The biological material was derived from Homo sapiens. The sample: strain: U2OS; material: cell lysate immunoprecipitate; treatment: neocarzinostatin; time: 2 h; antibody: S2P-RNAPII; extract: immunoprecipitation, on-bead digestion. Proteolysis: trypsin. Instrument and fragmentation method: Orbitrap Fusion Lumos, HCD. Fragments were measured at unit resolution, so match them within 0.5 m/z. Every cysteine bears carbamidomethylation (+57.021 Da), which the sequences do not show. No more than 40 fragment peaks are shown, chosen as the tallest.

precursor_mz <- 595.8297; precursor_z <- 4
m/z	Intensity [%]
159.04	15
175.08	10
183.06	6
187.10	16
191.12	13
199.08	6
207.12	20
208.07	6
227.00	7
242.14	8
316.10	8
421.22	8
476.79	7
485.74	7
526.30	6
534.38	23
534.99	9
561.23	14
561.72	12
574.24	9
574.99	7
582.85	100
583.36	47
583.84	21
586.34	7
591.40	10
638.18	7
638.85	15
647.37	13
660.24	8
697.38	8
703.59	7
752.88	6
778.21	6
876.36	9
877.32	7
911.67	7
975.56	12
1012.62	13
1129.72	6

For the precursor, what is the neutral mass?
Neutral mass = 4 × (m/z − 1.00728) = 2379.290 Da.

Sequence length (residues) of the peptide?
21 residues long.

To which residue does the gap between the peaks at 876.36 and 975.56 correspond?
The gap comes to 99.20. The residue that fits is valine (V), residue mass 99.07.

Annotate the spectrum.
y1 +R 175.08
y7++ 421.22
y8++ +E 485.74
y9++ +P 534.38
y10++ +P 582.85
y12++ +LQ 703.59
y13++ +V 752.88
b3 +DTV 316.10
b8 876.36
b9 +V 975.56
b2-H2O 199.08

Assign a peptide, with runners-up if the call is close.
DTVKFGEVVLQPPELTARPQR - 0.99

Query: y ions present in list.
y1, y7, y8, y9, y10, y12 and y13.

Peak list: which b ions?
b3, b8 and b9.

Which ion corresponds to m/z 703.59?
The signal at m/z 703.59 is annotated y12++: the last 12 residues (LQPPELTARPQR), charge 2+.